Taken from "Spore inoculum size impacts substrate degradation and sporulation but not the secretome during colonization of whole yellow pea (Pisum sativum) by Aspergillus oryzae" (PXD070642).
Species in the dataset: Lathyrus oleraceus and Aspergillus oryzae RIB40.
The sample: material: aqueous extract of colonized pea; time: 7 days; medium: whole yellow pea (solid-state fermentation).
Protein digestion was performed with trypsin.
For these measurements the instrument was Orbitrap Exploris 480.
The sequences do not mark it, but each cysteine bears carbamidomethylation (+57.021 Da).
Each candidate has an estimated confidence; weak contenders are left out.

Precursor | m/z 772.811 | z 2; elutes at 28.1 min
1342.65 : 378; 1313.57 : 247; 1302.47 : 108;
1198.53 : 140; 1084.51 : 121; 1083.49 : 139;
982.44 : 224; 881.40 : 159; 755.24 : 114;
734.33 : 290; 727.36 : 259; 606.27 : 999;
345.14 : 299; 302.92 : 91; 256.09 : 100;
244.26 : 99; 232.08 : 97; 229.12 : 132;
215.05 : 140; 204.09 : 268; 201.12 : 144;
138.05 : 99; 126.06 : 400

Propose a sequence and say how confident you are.
ACDDTTFQPCSSR (high)

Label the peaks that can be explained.
mz,ion
232.08,b2
606.27,y5
734.33,y6
881.40,y7
982.44,y8
1083.49,y9
1198.53,y10
1313.57,y11

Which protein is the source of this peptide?
glucan 1,4-alpha-glucosidase (AO090003000321, Q2ULP9, Aspergillus oryzae), residues 288 to 300.

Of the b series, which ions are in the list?
b2.